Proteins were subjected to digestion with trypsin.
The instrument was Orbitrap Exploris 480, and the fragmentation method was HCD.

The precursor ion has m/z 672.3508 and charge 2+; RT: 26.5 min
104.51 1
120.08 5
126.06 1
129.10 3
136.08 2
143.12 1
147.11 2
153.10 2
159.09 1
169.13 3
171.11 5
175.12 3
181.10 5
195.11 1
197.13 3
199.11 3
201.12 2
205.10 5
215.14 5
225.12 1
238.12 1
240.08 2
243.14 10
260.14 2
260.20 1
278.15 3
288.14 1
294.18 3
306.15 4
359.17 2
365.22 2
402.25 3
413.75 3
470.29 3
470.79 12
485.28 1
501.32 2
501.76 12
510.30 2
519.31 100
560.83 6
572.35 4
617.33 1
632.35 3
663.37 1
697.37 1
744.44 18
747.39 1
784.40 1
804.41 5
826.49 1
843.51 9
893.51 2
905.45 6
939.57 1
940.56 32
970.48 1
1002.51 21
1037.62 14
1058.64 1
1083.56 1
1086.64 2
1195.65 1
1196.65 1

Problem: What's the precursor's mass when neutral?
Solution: With 1.00728 as the proton mass, (m/z − 1.00728) × 2 = 1342.687 Da.

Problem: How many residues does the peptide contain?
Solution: Residues: 12.

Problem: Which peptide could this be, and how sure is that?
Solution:
* ELVPTGDFVNPR (90%)

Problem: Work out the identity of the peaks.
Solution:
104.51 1 n/a
120.08 5 F immonium
126.06 1 n/a
129.10 3 n/a
136.08 2 n/a
143.12 1 n/a
147.11 2 n/a
153.10 2 n/a
159.09 1 n/a
169.13 3 n/a
171.11 5 n/a
175.12 3 y(1)
181.10 5 n/a
195.11 1 n/a
197.13 3 n/a
199.11 3 n/a
201.12 2 n/a
205.10 5 n/a
215.14 5 a(2)
225.12 1 b(2)-H2O
238.12 1 n/a
240.08 2 n/a
243.14 10 b(2)
260.14 2 n/a
260.20 1 n/a
278.15 3 n/a
288.14 1 n/a
294.18 3 n/a
306.15 4 n/a
359.17 2 n/a
365.22 2 n/a
402.25 3 n/a
413.75 3 n/a
470.29 3 n/a
470.79 12 n/a
485.28 1 y(4)
501.32 2 n/a
501.76 12 y(9)(2+)
510.30 2 n/a
519.31 100 n/a
560.83 6 n/a
572.35 4 n/a
617.33 1 n/a
632.35 3 y(5)
663.37 1 n/a
697.37 1 n/a
744.44 18 n/a
747.39 1 n/a
784.40 1 n/a
804.41 5 y(7)
826.49 1 n/a
843.51 9 n/a
893.51 2 n/a
905.45 6 y(8)
939.57 1 n/a
940.56 32 n/a
970.48 1 n/a
1002.51 21 y(9)
1037.62 14 n/a
1058.64 1 n/a
1083.56 1 y(10)-H2O
1086.64 2 n/a
1195.65 1 n/a
1196.65 1 y(11)-H2O
Likely interfering peptide: FGTPPVATAVGGLR [z=2] - b(2) 205.10, b(3) 306.15, y(4) 402.25, y(6) 572.35, y(8) 744.44, y(9) 843.51, y(10) 940.56, y(11) 1037.62